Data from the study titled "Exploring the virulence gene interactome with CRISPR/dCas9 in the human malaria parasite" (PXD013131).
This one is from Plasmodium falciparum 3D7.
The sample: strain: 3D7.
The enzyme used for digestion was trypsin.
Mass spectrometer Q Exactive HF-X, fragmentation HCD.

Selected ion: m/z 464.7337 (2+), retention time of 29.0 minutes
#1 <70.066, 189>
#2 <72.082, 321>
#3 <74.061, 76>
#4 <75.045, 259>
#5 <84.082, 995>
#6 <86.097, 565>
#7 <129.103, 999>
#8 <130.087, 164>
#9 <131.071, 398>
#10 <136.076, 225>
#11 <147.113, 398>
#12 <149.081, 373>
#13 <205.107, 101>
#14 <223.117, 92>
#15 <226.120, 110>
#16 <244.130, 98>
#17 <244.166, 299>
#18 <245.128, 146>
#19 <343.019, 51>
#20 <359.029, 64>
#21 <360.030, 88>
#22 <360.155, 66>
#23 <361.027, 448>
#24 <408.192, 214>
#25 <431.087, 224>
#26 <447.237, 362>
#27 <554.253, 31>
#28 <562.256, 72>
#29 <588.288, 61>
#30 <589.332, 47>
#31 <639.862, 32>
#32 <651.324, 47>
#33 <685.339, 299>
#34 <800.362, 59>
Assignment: KDPFYMK
How sure: very high, 99%
Elemental formula: C44H65N9O11S; Theoretical neutral mass: 927.4524 Da; Precursor error: +0.5 ppm; Share of listed intensity explained: 49%; Bonds covered: 5 of 6; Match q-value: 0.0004; Source protein: Alkaline phosphatase, putative (PF3D7_0912400, Q8I328); Species: Plasmodium falciparum; Order not shown by the fragments: F4-Y5
Identified fragments: 70.066 (imm P) | 84.082 (imm K-NH3) | 129.103 (y(1)-H2O+) | 130.087 (y(1)-NH3+) | 136.076 (imm Y) | 147.113 (y(1)+) | 226.120 (b(2)-H2O+) | 244.130 (b(2)+) | 360.155 (int DPF) | 408.192 (int PFY) | 588.288 (y(4)+) | 651.324 (b(5)+) | 685.339 (y(5)+) | 800.362 (y(6)+)